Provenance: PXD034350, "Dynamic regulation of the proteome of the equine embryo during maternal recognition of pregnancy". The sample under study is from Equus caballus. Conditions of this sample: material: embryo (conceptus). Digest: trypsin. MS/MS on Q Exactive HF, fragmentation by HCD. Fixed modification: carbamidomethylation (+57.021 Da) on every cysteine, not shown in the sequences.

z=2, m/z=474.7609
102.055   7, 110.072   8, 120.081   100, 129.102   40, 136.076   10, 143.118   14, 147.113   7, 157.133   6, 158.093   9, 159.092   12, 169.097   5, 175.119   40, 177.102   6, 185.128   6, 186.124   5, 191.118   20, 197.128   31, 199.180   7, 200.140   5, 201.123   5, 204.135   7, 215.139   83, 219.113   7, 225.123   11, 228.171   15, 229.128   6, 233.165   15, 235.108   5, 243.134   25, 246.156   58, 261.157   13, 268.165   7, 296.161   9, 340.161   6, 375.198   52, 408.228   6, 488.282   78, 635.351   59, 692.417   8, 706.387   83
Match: ELAFLEAR
Chance of being right: 0.99
Modifications: none
Formula: C43H69N11O13
Calculated monoisotopic mass: 947.5076 Da
Explained intensity: 77%
Protein's organism: Equus caballus
Stretches of unproven order: E1-L2
Annotation:
102.055: a1
120.081: immonium F
157.133: internal LA-CO
158.093: y1-NH3
175.119: y1
185.128: internal LA
191.118: internal AF-CO
215.139: a2
219.113: internal AF
225.123: b2-H2O
229.128: y2-NH3
233.165: internal FL-CO
243.134: b2
246.156: y2
261.157: internal FL
296.161: b3-H2O
375.198: y3
488.282: y4
635.351: y5
706.387: y6